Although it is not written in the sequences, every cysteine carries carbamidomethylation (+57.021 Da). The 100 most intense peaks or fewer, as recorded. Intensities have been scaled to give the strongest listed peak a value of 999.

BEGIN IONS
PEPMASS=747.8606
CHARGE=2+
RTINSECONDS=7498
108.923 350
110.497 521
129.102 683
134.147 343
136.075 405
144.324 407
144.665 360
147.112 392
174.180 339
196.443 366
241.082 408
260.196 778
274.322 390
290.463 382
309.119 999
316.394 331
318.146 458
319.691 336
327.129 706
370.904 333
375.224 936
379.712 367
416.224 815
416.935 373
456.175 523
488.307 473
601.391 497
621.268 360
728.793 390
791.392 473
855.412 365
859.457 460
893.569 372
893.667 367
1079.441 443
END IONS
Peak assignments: 147.112 (y1 +K); 260.196 (y2 +I); 375.224 (y3 +D); 488.307 (y4 +L); 601.391 (y5 +L); 327.129 (b3 +(pyro)-QSQ); 456.175 (b4 +E); 129.102 (y1-H2O); 859.457 (y7-NH3); 309.119 (b3-H2O); 136.075 (immonium Y)
Proposed peptide: (pyro)-QSQEYQM(ox)LLDIK
Confidence: almost certain, 99%
Alternative assignments: none
Molecular formula: C65H103N15O23S | Theoretical neutral mass: 1493.7072 Da | Share of listed intensity explained: 42% | Bond coverage: 7 of 11 | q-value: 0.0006 | From protein: Keratin, type I cytoskeletal 13-like (LOC115575999, A0A671WEC4) | Location: 378-389 | Species: Sparus aurata | Measured neutral mass: 1493.707 Da

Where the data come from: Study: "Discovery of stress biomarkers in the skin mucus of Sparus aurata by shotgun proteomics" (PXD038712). Organism(s): Sparus aurata. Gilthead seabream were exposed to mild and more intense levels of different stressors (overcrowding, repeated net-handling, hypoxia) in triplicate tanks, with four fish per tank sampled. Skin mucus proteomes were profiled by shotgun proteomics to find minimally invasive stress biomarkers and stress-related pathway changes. Experimental condition: material: skin mucus; treatment: hypoxia. The sample was digested using trypsin. The experiment used Q Exactive as its mass spectrometer.